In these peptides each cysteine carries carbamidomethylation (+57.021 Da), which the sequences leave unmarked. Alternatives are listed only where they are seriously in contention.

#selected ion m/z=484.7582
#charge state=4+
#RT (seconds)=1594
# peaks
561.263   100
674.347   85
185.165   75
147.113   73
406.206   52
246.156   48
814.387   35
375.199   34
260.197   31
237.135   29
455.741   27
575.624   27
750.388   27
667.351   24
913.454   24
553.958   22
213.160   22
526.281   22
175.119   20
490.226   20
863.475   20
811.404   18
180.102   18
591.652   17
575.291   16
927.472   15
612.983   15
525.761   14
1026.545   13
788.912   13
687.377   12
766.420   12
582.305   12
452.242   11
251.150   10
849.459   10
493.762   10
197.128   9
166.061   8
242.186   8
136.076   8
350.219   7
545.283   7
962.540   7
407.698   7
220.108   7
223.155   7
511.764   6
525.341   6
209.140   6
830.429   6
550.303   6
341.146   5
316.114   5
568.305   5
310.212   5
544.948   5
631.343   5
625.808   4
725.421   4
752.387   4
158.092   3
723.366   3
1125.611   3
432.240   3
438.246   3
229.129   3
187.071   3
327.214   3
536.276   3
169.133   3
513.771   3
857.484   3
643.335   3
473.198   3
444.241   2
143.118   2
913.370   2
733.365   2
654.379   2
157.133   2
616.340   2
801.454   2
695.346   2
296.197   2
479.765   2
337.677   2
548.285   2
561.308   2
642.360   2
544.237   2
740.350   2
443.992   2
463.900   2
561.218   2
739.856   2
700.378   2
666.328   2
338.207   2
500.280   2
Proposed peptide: VLM(ox)GIRPQDVHLADEAR, near certain
Mods: oxidation on M3 | Formula: C82H138N26O26S | Error: +2.1 ppm | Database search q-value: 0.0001 | Protein: Sugar-binding transport ATP-binding protein (COPRO5265_0369, B5Y7I8) | Species: Coprothermobacter proteolyticus | Measured neutral mass: 1935.004 Da
Peaks accounted for: y1-NH3 158.092 | y1 175.119 | a2 185.165 | internal AD 187.071 | internal VH-CO 209.140 | b2 213.160 | internal HL-CO 223.155 | y2-NH3 229.129 | internal VH 237.135 | y2 246.156 | internal HL 251.150 | b3-CH4SO 296.197 | internal ADE 316.114 | internal GIR 327.214 | y6++ 337.677 | internal PQD 341.146 | internal VHL 350.219 | y3 375.199 | y7++ 406.206 | y8++ 455.741 | y4-NH3 473.198 | y4 490.226 | b9++ 513.771 | y14+++ 526.281 | y5-NH3 544.237 | y5 561.263 | y15+++ 575.291 | y15+++ M+1 575.624 | y16+++ 612.983 | y11++ 625.808 | y6 674.347 | y12-NH3++ 695.346 | b7-NH3 766.420 | y14++ 788.912 | y7 811.404 | b9-CH4SO 962.540 | b9 1026.545 | b10 1125.611

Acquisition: Recorded for this sample: organism: SEM1b microbial consortium (Ruminiclostridium thermocellum, Coprothermobacter proteolyticus, Methanothermobacter thermautotrophicus and others); material: cells from culture; medium: spruce cellulose medium; time: 23 h. The digestion used trypsin. Measured on Q Exactive (HCD).